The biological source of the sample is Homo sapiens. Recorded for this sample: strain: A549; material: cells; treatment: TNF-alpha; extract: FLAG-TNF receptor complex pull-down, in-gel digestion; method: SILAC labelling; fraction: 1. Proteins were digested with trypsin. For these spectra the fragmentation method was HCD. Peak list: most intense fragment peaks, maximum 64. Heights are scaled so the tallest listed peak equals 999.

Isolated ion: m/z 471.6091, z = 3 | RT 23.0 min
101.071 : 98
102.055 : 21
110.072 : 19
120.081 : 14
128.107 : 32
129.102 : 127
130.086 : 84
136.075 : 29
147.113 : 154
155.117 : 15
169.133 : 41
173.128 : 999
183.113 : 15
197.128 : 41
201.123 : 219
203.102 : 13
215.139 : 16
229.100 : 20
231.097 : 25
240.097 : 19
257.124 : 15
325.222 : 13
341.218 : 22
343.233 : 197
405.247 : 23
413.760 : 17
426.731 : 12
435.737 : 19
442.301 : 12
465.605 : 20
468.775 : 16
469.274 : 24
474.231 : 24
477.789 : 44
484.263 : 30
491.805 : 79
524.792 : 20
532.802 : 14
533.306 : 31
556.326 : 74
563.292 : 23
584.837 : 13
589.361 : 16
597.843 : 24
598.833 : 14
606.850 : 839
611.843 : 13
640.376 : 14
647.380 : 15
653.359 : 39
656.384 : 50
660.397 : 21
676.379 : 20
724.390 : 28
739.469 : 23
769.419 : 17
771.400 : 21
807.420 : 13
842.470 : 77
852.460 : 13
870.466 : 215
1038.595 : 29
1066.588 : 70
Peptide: TVTESRPLSVPVK
Certainty: 0.99
Competing matches: n/a
Chemical formula: C62H109N17O20; Monoisotopic mass: 1411.8035 Da; Backbone bonds with an ion: 9 of 12; Source protein: Intermembrane lipid transfer protein VPS13B (VPS13B, Q7Z7G8); Location: 1025-1037; Species: Homo sapiens; Order taken from the database: S5-R6, L8-S9, P11-V12
Fragment assignments: {"y1": 147.113, "y3": 343.233, "y4": 442.301, "y7": 739.469, "y9(2+)": 491.805, "y10(2+)": 556.326, "y11(2+)": 606.850, "y12(2+)": 656.384, "b2": 201.123, "b7": 771.400, "y1-H2O": 129.102, "y1-NH3": 130.086, "y3-H2O": 325.222, "y11-H2O(2+)": 597.843, "y12-H2O(2+)": 647.380, "b2-H2O": 183.113, "a2": 173.128, "parent-H2O(3+)": 465.605, "int(VP-CO)": 169.133, "int(VP)": 197.128, "int(TE-CO)": 203.102, "int(TE)": 231.097, "int(TESR)": 474.231, "immonium E": 102.055}